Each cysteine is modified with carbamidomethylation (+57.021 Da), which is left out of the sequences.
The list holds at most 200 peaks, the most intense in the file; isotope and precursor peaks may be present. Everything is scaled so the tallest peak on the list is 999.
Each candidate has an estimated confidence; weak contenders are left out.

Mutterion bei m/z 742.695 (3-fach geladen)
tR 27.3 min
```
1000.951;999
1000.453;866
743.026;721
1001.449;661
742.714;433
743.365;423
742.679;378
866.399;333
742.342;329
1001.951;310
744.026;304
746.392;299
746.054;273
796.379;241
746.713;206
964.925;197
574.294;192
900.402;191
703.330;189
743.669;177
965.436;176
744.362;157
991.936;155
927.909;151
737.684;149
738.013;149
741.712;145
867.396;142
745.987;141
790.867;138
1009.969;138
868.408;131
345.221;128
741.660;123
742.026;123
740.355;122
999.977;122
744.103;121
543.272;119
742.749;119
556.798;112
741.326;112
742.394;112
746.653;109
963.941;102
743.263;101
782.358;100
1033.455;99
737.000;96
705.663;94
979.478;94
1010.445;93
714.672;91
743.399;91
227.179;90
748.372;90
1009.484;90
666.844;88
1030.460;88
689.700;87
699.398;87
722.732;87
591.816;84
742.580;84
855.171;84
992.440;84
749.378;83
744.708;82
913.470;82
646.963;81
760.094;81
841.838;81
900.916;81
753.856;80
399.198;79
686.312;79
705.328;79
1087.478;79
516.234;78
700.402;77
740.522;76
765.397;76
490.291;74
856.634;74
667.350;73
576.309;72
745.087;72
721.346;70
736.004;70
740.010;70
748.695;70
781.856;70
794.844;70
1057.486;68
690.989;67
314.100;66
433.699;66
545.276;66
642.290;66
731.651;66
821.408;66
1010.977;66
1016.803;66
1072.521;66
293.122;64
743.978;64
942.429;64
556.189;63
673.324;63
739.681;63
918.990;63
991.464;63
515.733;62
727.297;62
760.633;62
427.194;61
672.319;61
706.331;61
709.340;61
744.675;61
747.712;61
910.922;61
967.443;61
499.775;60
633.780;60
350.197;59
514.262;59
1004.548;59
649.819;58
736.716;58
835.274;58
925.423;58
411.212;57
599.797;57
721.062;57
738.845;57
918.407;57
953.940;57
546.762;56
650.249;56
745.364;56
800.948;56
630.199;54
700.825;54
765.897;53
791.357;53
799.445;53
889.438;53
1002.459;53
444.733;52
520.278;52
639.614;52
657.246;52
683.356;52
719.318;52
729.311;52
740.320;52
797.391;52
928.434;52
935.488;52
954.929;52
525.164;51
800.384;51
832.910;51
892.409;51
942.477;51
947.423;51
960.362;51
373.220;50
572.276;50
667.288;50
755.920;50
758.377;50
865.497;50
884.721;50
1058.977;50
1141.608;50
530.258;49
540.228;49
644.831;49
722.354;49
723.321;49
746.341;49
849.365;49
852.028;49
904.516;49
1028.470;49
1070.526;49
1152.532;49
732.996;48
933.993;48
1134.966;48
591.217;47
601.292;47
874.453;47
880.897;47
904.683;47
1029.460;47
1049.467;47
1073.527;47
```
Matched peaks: 1000.951: y17 2+ M+1, 1000.453: y17 2+, 1001.449: y17 2+ M+2, 866.399: y7, 1001.951: y17 2+ M+3, 964.925: y16 2+, 574.294: y5, 900.402: y15 2+, 703.330: y6, 991.936: y17-NH3 2+, 867.396: y7 M+1, 345.221: y3, 737.000: precursor-NH3 3+, 227.179: b2, 1009.484: b9-H2O, 992.440: y17-NH3 2+ M+1, 913.470: b8, 753.856: b13-NH3 2+, 686.312: y6-NH3, 721.346: y12 2+, 433.699: y7 2+, 991.464: y17-H2O 2+, 672.319: b12-NH3 2+, 514.262: b9 2+, 849.365: y7-NH3, 1029.460: y8
Leading candidate: ILAEENDKNLGYYENDGLR
Probability: 99%
Modified residues: none | Elemental formula: C96H148N26O35 | Theoretical neutral mass: 2225.0600 Da | Explained intensity: 26% | Bonds covered: 11 of 18 | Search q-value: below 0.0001 | Observed mass: 2225.063 Da | Residues the ladder does not order: E5-D7, L10-G11, N15-D16, G17-R19

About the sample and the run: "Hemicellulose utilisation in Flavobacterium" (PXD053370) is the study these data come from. organism=Flavobacterium sp. F52. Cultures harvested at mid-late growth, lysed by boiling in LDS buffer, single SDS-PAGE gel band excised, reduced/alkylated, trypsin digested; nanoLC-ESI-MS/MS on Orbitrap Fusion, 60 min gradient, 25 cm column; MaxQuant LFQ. Experimental condition: strain: DSM2064 (UW101); material: whole cells; medium: minimal A medium with glucose. Cleaved with trypsin. The instrument was Orbitrap Fusion.